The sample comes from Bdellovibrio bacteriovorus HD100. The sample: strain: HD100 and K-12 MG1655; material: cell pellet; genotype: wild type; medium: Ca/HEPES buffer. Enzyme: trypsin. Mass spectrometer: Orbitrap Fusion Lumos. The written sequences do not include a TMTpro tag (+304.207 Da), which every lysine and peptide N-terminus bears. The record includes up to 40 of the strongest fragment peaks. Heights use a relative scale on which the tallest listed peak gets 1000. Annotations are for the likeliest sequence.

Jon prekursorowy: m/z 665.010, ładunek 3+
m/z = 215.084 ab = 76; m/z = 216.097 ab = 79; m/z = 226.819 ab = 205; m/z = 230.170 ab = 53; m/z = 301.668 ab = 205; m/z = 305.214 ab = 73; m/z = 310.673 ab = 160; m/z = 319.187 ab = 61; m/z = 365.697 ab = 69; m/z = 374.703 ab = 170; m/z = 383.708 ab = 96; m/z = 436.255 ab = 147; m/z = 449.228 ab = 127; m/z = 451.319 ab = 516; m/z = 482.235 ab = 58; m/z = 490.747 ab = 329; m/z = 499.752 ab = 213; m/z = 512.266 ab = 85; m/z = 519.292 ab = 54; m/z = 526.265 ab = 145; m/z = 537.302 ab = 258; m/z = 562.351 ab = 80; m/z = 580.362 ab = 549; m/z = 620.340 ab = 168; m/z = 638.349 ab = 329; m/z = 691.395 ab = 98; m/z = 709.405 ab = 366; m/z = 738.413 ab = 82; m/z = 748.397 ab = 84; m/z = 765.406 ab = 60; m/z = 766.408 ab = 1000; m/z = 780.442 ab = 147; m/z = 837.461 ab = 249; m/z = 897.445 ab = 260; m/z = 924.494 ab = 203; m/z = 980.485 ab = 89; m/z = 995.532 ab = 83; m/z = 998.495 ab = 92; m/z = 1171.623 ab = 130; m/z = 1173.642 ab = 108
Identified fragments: y1 = 451.319, y2 = 580.362, y3 = 709.405, y4 = 780.442, y5 = 837.461, y6 = 924.494, y7 = 995.532, b1 = 436.255, b2 = 537.302, b3 = 638.349, b4 = 766.408, b5 = 897.445, b6 = 998.495, y2-H2O = 562.351, y3-H2O = 691.395, b2-H2O = 519.292, b3-H2O = 620.340, b4-H2O = 748.397, b6-H2O = 980.485, a4 = 738.413, internal-ASG = 216.097, tag ion = 305.214
Ranked matches:
  MTTQMTASGAEEK - 99%
Elemental formula: C70[13C]14H143N17[15N]4O29S2
Calculated monoisotopic mass: 1992.0153 Da
Backbone bonds with an ion: 12 of 12
Source protein: Hypothetical zinc metalloprotease (Bd3787, Q6MGY2)
Location: 390-402
Measured neutral mass: 1992.008 Da
Order taken from the database: none